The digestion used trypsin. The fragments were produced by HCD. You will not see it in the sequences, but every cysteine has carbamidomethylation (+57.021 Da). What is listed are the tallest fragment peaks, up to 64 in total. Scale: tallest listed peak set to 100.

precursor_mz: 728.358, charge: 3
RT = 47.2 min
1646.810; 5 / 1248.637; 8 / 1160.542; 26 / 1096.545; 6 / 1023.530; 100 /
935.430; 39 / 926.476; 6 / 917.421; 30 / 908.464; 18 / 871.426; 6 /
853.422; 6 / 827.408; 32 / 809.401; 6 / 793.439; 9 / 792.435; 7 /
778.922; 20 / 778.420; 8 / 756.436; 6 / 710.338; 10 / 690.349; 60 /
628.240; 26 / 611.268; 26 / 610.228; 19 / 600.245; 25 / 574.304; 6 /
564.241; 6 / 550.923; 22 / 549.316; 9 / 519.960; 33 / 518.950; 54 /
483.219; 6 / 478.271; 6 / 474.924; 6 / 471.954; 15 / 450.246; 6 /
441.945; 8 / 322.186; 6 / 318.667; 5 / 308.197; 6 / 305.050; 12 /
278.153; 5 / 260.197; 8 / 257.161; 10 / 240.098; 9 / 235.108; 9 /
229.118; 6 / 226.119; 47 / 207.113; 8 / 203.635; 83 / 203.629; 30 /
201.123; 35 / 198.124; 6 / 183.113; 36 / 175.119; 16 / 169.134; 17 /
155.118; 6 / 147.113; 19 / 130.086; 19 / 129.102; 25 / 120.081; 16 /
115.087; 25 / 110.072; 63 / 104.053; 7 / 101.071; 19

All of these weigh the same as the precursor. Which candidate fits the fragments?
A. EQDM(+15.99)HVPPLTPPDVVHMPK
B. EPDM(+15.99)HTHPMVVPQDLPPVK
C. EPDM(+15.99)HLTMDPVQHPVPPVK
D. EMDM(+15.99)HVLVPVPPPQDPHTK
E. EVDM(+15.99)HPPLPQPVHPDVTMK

Answer: E (EVDM(+15.99)HPPLPQPVHPDVTMK).

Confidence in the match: confident
Peak annotations:
147.113: y1 +K
278.153: y2 +M
478.271: y4 +VT
690.349: y6 +PD
827.408: y7 +H
926.476: y8 +V
1023.530: y9 +P
1248.637: y11 +PQ
778.420: y14(2+) +PPL
229.118: b2 +EV
628.240: b5 +DM(+15.99)H
935.430: b8 +PPL
1160.542: b10 +PQ
129.102: y1-H2O
130.086: y1-NH3
809.401: y7-H2O
908.464: y8-H2O
564.241: b5-CH4SO
610.228: b5-H2O
871.426: b8-CH4SO
917.421: b8-H2O
1096.545: b10-CH4SO
201.123: a2
600.245: a5
198.124: int(PQ-CO)
226.119: int(PQ)
308.197: int(PPL)
101.071: Q immonium
104.053: M immonium
110.072: H immonium